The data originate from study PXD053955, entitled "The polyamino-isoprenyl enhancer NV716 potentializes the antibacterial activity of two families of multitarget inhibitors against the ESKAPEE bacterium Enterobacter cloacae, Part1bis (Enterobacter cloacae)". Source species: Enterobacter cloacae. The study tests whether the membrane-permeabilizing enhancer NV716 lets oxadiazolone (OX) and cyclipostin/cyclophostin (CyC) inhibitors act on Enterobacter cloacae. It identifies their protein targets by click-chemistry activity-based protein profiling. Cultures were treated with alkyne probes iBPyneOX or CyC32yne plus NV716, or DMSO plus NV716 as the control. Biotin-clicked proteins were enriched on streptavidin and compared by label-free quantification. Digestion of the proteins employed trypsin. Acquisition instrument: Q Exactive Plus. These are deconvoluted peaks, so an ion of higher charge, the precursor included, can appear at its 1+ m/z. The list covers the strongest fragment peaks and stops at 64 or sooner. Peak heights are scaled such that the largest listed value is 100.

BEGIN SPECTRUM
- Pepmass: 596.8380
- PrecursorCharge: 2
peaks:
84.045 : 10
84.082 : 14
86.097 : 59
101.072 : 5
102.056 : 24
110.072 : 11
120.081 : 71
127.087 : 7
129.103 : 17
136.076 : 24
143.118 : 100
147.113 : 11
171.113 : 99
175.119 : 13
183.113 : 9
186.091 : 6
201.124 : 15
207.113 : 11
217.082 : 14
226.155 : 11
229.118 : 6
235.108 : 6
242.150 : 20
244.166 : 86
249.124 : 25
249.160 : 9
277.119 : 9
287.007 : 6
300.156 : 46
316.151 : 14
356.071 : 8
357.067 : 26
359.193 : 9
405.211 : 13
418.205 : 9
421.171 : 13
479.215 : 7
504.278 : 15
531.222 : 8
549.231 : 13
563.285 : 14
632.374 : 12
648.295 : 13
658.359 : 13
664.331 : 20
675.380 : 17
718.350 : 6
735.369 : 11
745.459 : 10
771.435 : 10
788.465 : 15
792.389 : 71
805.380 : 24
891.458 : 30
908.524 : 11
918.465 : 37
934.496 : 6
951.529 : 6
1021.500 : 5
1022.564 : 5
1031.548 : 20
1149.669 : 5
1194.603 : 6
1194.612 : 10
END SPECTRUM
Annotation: 143.118 a2, 171.113 b2, 86.097 imm L/I, 136.076 imm Y, 102.056 imm E, 242.150 b3, 675.380 y5, 504.278 y4, 788.465 b7, 405.211 b4, 658.359 y5-NH3, 175.119 y1, 84.045 imm E-H2O, 771.435 b7-NH3, 951.529 y7, 934.496 y7-NH3, 1022.564 y8
Candidate: GLAYIK(+43.01)VTER
Conf.: fairly high
Molecular formula: C53H89N15O16 | Calculated mass: 1191.6612 Da | Intensity explained: 36% | Stretches of unproven order: G1-L2, T8-E9